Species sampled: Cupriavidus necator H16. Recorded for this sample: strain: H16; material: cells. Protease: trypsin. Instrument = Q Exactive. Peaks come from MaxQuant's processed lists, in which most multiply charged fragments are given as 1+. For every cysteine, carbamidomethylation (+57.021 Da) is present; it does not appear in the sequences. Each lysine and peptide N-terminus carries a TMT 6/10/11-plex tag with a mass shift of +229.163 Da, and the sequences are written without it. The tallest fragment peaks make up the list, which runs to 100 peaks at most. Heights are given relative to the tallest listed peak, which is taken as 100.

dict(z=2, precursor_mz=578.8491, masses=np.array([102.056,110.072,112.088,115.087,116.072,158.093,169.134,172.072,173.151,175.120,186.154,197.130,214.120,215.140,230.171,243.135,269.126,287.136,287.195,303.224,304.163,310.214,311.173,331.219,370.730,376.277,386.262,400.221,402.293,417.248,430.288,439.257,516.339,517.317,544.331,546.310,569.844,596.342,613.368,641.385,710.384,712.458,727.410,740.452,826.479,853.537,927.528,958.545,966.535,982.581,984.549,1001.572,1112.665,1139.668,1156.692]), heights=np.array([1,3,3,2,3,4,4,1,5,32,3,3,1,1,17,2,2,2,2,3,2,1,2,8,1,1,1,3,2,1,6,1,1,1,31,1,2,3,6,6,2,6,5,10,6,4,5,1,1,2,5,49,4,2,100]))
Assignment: TVNPVLER
How sure: 99%
PTMs: only the fixed ones | Calculated mass: 1155.6815 Da | From protein: Citrate synthase (cisY, Q0K8G2) | Protein positions: 215-222 | Precursor neutral mass: 1155.684 Da
Fragment annotation:
175.120,y1 +R
304.163,y2 +E
417.248,y3 +L
613.368,y5 +PV
727.410,y6 +N
826.479,y7 +V
331.219,b1 +T
430.288,b2 +V
544.331,b3 +N
641.385,b4 +P
740.452,b5 +V
853.537,b6 +L
982.581,b7 +E
158.093,y1-NH3
287.136,y2-NH3
400.221,y3-NH3
596.342,y5-NH3
710.384,y6-NH3
303.224,a1
402.293,a2
516.339,a3
712.458,a5
569.844,precursor-H2O^2
1156.692,precursor
310.214,PVL internal
311.173,VNP internal
439.257,PVLE internal
102.056,imm E
112.088,imm R-NH3
230.171,tag ion